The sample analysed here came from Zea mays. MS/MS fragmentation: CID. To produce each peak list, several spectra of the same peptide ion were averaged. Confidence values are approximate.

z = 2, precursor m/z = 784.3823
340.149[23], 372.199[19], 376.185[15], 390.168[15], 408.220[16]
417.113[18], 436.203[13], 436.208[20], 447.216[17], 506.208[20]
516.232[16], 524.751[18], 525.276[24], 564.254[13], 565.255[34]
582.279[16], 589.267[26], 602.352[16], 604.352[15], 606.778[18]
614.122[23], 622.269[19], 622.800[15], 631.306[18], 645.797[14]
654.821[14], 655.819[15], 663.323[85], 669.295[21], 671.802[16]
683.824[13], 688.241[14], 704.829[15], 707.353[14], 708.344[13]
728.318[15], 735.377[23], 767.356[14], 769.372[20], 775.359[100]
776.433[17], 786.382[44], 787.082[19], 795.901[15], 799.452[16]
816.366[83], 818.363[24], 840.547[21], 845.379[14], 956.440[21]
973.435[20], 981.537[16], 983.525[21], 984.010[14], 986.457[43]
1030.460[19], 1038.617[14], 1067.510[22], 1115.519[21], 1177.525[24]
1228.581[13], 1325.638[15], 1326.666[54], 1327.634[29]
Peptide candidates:
* QNPLEGLFSEMFR | firm
Theoretical neutral mass: 1566.7501 Da; Cleavages seen: 6 of 12
Matched peaks: p-H2O^2 = 775.359 | y11^2 = 663.323 | y6 = 816.366 | b5-NH3 = 565.255 | y5 = 669.295 | b10 = 1115.519 | b4-NH3 = 436.208 | b6-NH3 = 622.269 | EGLF internal = 447.216 | b5 = 582.279 | y11 = 1325.638 | y3-NH3 = 436.203 | y4-H2O = 564.254 | y10 = 1228.581